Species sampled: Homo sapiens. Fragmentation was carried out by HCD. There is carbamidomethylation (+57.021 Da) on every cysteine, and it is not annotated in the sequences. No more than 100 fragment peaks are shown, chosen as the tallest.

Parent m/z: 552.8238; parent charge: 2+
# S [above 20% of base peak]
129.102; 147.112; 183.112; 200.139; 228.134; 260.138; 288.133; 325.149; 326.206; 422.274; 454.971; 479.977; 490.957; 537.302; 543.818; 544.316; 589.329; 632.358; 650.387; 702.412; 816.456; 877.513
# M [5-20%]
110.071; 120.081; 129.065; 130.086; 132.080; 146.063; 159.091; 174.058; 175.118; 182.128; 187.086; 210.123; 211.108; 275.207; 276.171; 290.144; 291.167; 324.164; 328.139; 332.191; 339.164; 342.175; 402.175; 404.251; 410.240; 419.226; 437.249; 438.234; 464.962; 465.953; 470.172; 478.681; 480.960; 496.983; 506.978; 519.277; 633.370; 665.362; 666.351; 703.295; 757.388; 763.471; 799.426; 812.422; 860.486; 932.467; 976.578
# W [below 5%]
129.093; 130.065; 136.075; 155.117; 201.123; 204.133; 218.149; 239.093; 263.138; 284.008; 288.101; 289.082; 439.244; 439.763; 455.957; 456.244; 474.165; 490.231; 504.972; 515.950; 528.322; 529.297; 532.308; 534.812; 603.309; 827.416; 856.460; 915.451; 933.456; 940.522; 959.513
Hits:
- QVNLIDFKK | firm, 99%
Precursor error: -0.8 ppm
Share of listed intensity explained: 41%
Cleavages seen: 8 of 8
Species: Homo sapiens
Stretches of unproven order: none
Labelled peaks: {"imm. F": 120.081, "y1-H2O": 129.102, "y1-NH3": 130.086, "y1": 147.112, "a2": 200.139, "b2-H2O": 210.123, "b2-NH3": 211.108, "b2": 228.134, "y2": 275.207, "b3-H2O": 324.164, "b3-NH3": 325.149, "b3": 342.175, "y3": 422.274, "b4-H2O": 437.249, "b4-NH3": 438.234, "int NLID": 456.244, "y4": 537.302, "parent-H2O++": 543.818, "parent-NH3++": 544.316, "y5": 650.387, "b6-H2O": 665.362, "b6-NH3": 666.351, "y6": 763.471, "b7-H2O": 812.422, "y7-NH3": 860.486, "y7": 877.513, "b8-H2O": 940.522, "y8": 976.578}